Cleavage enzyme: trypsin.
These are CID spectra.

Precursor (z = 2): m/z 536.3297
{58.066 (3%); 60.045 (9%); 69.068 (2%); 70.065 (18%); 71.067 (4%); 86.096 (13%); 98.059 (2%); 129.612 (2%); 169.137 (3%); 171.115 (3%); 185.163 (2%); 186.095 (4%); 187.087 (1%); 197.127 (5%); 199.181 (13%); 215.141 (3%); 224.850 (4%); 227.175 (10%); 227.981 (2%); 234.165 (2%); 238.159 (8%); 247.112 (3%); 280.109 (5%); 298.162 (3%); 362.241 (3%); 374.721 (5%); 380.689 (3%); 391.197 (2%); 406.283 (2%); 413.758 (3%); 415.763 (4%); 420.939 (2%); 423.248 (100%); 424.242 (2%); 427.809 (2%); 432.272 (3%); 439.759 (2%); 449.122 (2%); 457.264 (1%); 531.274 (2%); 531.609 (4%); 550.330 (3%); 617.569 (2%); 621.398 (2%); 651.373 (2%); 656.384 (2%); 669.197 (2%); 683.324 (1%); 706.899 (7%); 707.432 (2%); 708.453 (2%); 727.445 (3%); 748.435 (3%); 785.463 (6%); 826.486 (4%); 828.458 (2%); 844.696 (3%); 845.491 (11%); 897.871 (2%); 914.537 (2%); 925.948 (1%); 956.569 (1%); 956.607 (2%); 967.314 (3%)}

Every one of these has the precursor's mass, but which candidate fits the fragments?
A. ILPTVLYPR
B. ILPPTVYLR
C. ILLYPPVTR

It is B, ILPPTVYLR.

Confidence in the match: 95%
Annotation: 70.065 -> immonium P | 86.096 -> immonium L/I | 199.181 -> a2 | 227.175 -> b2 | 374.721 -> y6++ | 423.248 -> y7++ | 550.330 -> y4 | 621.398 -> b6 | 651.373 -> y5 | 748.435 -> y6 | 828.458 -> y7-NH3 | 845.491 -> y7